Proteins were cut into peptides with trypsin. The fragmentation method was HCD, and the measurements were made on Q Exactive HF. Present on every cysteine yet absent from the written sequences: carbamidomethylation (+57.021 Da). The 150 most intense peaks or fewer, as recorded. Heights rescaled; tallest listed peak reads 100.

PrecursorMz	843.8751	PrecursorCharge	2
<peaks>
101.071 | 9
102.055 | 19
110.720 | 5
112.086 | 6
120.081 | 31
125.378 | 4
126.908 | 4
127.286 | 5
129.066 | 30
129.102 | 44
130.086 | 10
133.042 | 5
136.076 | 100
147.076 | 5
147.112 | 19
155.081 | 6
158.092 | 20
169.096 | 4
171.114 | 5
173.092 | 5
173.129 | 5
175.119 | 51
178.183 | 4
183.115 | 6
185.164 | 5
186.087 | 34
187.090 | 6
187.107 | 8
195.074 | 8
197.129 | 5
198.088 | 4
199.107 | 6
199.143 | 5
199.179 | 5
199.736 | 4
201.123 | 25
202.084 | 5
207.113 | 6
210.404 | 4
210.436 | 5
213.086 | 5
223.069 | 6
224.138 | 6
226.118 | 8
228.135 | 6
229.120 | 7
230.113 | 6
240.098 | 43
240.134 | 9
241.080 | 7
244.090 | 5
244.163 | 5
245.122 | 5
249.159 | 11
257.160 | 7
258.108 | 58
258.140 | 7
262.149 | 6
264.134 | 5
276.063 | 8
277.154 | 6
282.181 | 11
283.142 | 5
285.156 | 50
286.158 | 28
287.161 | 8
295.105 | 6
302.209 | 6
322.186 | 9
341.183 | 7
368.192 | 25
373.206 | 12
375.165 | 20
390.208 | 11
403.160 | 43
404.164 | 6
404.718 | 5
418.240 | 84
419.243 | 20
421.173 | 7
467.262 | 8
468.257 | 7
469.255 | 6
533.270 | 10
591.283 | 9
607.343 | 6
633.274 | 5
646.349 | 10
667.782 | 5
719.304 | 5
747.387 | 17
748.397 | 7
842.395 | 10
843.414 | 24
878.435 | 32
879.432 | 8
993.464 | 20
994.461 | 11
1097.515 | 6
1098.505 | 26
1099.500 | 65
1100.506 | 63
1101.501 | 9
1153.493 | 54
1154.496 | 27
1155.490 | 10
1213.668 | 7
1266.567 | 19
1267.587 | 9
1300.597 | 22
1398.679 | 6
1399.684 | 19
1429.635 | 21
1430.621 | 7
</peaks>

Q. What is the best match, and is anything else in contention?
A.
* EQYLCDMTIDGVSR [near certain, 99%]

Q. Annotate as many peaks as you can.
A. 101.071 [immonium Q] | 102.055 [a1] | 112.086 [immonium R-NH3] | 133.042 [immonium C(cam)] | 136.076 [immonium Y] | 158.092 [y1-NH3] | 169.096 [int VS-H2O] | 175.119 [y1] | 187.107 [int VS] | 201.123 [int ID-CO] | 229.120 [int ID] | 230.113 [a2] | 240.098 [b2-H2O] | 241.080 [b2-NH3] | 245.122 [y2-NH3] | 249.159 [int YL-CO] | 258.108 [b2] | 262.149 [y2] | 276.063 [int CD] | 277.154 [int YL] | 403.160 [b3-H2O] | 404.164 [b3-H2O isotope] | 418.240 [y4] | 419.243 [y4 isotope] | 421.173 [b3] | 533.270 [y5] | 646.349 [y6] | 747.387 [y7] | 748.397 [y7 isotope] | 878.435 [y8] | 879.432 [y8 isotope] | 993.464 [y9] | 994.461 [y9 isotope] | 1153.493 [y10] | 1154.496 [y10 isotope] | 1155.490 [y10 2nd isotope] | 1266.567 [y11] | 1429.635 [y12]

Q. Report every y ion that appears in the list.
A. y1, y2, y4, y5, y6, y7, y8, y9, y10, y11 and y12.

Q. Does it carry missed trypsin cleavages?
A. Missed sites: 0.